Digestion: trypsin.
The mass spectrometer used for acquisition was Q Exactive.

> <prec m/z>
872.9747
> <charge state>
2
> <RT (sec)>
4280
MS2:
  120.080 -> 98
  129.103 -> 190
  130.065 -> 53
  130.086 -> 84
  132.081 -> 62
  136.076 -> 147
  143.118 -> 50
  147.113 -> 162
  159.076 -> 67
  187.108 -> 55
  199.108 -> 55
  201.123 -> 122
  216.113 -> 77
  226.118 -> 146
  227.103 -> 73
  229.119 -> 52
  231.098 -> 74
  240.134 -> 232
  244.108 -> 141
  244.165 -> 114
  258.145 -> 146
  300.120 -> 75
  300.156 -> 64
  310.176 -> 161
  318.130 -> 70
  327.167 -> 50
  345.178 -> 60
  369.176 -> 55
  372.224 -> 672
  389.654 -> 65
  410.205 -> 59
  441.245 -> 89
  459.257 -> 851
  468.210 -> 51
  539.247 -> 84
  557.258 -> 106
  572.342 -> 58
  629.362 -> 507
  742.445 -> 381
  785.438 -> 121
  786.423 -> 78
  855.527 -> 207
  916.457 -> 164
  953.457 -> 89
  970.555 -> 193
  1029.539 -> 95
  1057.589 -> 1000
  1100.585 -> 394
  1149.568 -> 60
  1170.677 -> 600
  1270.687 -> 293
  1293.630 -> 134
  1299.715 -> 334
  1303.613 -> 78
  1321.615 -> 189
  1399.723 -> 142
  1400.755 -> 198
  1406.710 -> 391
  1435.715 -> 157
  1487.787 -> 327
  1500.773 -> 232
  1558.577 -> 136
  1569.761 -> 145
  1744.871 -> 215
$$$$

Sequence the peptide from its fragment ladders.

Neutral precursor mass: 1743.935 Da, from m/z 872.9747 at charge 2+.

y fragments, read from the C-terminus, starting with one water and one proton (19.018):
y1 147.113: +128.095 = K
y3 372.224: +225.111 = possibly P + Q
y4 459.257: +87.033 = S
y5 572.342: +113.085 = L/I
y6 629.362: +57.020 = G
y7 742.445: +113.083 = L/I
y8 855.527: +113.082 = L/I
y9 970.555: +115.028 = D
y10 1057.589: +87.034 = S
y11 1170.677: +113.088 = L/I
y12 1299.715: +129.038 = E
y13 1400.755: +101.040 = T
y14 1487.787: +87.032 = S
From the final y ion to the full peptide (MH+): 257.16 = possibly E + K, or R + T

b ions, from the N-terminus, starting at a proton (1.007):
b2 159.076: +158.069 = possibly A + S, or G + T
b3 258.145: +99.069 = V
b4 345.178: +87.033 = S

So far the sequence reads [gap 158.069]VSTELSDLLGLS[gap 225.111]K, with masses in place of the unread parts. Read L as L or I.

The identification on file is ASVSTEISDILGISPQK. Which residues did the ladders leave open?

AS accounts for the 158.069 gap (calc. 158.069).
PQ accounts for the 225.111 gap (calc. 225.111).
Whole peptide: calculated 1743.925 Da, measured 1743.935.

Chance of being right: 0.99
Fragment matches: y10 at 1057.589, y4 at 459.257, y3 at 372.224, y11 at 1170.677, y6 at 629.362, y7 at 742.445, y12 at 1299.715, y14 at 1487.787, b3-H2O at 240.134, y8 at 855.527, y13 at 1400.755, y9 at 970.555, y1-H2O at 129.103, y1 at 147.113, b3 at 258.145, PQ internal at 226.118, IS internal at 201.123, b6-H2O at 557.258, y4-H2O at 441.245, y1-NH3 at 130.086, STE-H2O internal at 300.120, TE internal at 231.098, STE internal at 318.130, b2 at 159.076, b4 at 345.178, y5 at 572.342, SV internal at 187.108, DI internal at 229.119, b4-H2O at 327.167